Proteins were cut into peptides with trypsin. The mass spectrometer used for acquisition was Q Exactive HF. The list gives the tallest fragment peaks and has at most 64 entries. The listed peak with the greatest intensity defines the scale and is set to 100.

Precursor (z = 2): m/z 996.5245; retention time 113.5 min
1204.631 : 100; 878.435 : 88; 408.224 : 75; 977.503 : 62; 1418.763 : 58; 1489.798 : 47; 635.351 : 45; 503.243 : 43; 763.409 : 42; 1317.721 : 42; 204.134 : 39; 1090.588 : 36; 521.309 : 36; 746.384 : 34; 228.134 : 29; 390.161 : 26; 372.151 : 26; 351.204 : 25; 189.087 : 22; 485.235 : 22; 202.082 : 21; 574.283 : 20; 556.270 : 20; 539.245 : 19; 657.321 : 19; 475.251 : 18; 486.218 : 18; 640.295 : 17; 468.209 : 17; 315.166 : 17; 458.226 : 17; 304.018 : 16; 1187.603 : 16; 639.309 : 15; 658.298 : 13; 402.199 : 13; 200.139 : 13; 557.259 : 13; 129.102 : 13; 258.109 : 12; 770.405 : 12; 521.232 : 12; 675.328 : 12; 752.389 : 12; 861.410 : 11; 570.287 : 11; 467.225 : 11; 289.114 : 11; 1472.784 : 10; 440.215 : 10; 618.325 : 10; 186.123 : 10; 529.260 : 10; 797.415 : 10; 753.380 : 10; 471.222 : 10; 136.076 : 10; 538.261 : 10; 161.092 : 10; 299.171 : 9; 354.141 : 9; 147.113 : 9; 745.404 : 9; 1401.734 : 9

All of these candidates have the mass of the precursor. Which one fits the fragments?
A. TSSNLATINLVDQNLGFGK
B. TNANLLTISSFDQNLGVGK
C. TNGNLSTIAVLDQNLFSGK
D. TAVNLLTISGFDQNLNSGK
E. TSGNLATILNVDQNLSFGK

A

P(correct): 0.99
Fragment annotation: 129.102: y(1)-H2O+, 147.113: y(1)+, 161.092: a(2)+, 186.123: y(2)-H2O+, 189.087: b(2)+, 200.139: NL-CO internal, 202.082: SN internal, 204.134: y(2)+, 228.134: NL internal, 258.109: b(3)-H2O+, 289.114: SSN internal, 299.171: NLA internal, 315.166: SNL internal, 351.204: y(3)+, 372.151: b(4)-H2O+, 390.161: b(4)+, 402.199: SSNL internal, 408.224: y(4)+, 471.222: DQNL internal, 475.251: a(5)+, 485.235: b(5)-H2O+, 486.218: b(5)-NH3+, 503.243: b(5)+, 521.309: y(5)+, 556.270: b(6)-H2O+, 557.259: b(6)-NH3+, 574.283: b(6)+, 618.325: y(6)-NH3+, 635.351: y(6)+, 657.321: b(7)-H2O+, 658.298: b(7)-NH3+, 675.328: b(7)+, 745.404: y(14)++, 746.384: y(7)-NH3+, 763.409: y(7)+, 770.405: b(8)-H2O+, 861.410: y(8)-NH3+, 878.435: y(8)+, 977.503: y(9)+, 1090.588: y(10)+, 1187.603: y(11)-NH3+, 1204.631: y(11)+, 1317.721: y(12)+, 1401.734: y(13)-NH3+, 1418.763: y(13)+, 1472.784: y(14)-NH3+, 1489.798: y(14)+